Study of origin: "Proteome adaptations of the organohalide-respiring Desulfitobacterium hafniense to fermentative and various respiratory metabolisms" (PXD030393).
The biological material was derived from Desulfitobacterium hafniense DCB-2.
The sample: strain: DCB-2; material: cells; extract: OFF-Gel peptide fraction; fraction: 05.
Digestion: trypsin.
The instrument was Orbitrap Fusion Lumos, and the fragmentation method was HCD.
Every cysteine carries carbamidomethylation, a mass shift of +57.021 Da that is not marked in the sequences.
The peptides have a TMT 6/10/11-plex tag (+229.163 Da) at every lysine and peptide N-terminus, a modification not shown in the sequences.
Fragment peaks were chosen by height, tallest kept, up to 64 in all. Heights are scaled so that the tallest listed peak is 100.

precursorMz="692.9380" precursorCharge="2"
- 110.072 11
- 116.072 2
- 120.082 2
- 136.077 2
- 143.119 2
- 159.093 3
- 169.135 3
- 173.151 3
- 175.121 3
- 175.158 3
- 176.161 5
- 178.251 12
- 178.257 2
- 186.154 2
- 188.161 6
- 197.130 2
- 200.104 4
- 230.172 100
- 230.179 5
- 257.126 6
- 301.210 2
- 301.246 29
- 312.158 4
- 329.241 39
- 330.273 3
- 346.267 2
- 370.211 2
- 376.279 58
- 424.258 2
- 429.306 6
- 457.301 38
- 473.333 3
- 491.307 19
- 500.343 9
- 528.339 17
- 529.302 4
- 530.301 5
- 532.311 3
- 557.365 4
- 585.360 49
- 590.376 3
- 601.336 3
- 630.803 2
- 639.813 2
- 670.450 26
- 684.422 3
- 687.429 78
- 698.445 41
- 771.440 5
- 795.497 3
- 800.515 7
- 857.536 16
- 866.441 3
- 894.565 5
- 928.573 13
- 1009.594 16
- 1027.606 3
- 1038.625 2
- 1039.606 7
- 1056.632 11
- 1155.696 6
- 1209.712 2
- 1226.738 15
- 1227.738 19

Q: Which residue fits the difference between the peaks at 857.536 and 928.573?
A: Gap of 71.037 observed, consistent with residue mass 71.037 for alanine (A).

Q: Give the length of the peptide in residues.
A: 9 amino acid residues.

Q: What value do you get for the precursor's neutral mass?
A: By the relation M = (m/z − 1.00728) × 2, M is 1383.861 Da.

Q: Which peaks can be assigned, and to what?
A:
  376.279 y1
  491.307 y2
  590.376 y3
  687.429 y4
  800.515 y5
  857.536 y6
  928.573 y7
  1056.632 y8
  329.241 b1
  457.301 b2
  528.339 b3
  585.360 b4
  698.445 b5
  795.497 b6
  894.565 b7
  1009.594 b8
  1038.625 y8-H2O
  1039.606 y8-NH3
  301.246 a1
  429.306 a2
  500.343 a3
  557.365 a4
  670.450 a5
  684.422 prec-NH3(2+)
  169.135 internal PV-CO
  197.130 internal PV
  200.104 internal QA
  257.126 internal QAG
  312.158 internal PVD
  370.211 internal QAGL
  230.172 intact tag

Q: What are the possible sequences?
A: VQAGLPVDK
Reliability: 99%
Other contenders: none close